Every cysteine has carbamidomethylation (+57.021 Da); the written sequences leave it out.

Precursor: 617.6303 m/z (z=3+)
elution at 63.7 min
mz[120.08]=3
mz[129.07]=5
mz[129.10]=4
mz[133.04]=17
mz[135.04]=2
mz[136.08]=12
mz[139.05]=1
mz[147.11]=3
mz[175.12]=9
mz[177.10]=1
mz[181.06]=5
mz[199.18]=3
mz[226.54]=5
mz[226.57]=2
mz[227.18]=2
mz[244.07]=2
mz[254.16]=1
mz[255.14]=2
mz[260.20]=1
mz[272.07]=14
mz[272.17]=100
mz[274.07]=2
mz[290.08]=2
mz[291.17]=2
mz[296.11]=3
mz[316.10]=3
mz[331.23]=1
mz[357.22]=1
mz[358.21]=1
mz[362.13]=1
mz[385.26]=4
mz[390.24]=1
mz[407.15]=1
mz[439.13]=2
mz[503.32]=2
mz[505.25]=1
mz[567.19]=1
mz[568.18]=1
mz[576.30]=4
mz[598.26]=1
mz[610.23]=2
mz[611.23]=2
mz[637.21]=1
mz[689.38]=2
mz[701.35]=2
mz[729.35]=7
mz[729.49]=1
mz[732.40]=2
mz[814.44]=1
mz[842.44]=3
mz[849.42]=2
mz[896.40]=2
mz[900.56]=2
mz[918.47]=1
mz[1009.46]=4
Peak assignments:
  147.11 y1
  291.17 y3
  390.24 y4
  576.30 y6
  689.38 y7
  849.42 y8
  1009.46 y9
  729.35 b7
  842.44 b8
  129.10 y1-H2O
  598.26 b6-H2O
  814.44 a8
  133.04 imm C(cam)
Candidate sequences: {"ARDDGTIICCIADVSGK": "90%"}
Calculated mass: 1849.8662 Da; Share of listed intensity explained: 19%; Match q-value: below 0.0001; Protein: Serine phosphatase RsbU, regulator of sigma subunit (Ferpe_0331, H9UAC9); Protein positions: 275-291; Species: Fervidobacterium pennivorans; Measured neutral mass: 1849.869 Da; Cleavage: one end was not made by the enzyme; Stretches of unproven order: A1-I7, A12-D13, S15-G16

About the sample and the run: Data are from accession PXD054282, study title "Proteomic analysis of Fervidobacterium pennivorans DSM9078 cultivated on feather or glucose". Source species: Fervidobacterium pennivorans DSM 9078. Conditions of this sample: strain: DSM 9078; genome: CP003260. The protease used was trypsin. Mass spectrometer used: Orbitrap Exploris 480.